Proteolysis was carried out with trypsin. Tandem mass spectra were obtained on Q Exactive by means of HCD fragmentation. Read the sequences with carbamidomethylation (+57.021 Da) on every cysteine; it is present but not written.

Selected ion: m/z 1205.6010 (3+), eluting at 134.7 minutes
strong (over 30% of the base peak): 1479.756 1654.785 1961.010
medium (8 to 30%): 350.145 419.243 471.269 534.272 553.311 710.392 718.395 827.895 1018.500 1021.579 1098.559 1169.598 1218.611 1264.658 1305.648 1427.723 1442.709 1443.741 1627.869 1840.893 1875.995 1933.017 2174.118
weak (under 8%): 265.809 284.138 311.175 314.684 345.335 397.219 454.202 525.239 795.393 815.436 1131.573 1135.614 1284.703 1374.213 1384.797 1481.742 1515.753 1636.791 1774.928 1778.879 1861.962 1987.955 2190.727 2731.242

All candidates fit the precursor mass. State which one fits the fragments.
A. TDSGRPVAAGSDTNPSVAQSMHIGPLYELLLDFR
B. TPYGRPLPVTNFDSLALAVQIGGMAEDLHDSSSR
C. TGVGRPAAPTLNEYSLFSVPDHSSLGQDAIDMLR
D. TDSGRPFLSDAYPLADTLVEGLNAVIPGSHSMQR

Final answer: C, TGVGRPAAPTLNEYSLFSVPDHSSLGQDAIDMLR.

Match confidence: 99%
Interpreted peaks: y3+ (419.243); y4+ (534.272); y6+ (718.395); y9+ (1018.500); y10+ (1131.573); y11+ (1218.611); y12+ (1305.648); y13+ (1442.709); y15+ (1654.785); y15++ (827.895); y17+ (1840.893); y18+ (1987.955); b5+ (471.269); b8+ (710.392); b11+ (1021.579); b12+ (1135.614); b13+ (1264.658); b14+ (1427.723); b16+ (1627.869); b17+ (1774.928); b18+ (1861.962); b19+ (1961.010); y15-H2O+ (1636.791); y28-NH3++ (1515.753); b7-H2O++ (311.175); a19+ (1933.017); internal PDH (350.145)
Looks chimeric with: GTSAHAWKWWHTQYPWLPNVAPADYVPPSPR [z=3] - b5+ (454.202); b6+ (525.239); y5+ (553.311); y7+ (815.436); y10+ (1098.559); y11+ (1169.598); y14+ (1479.756)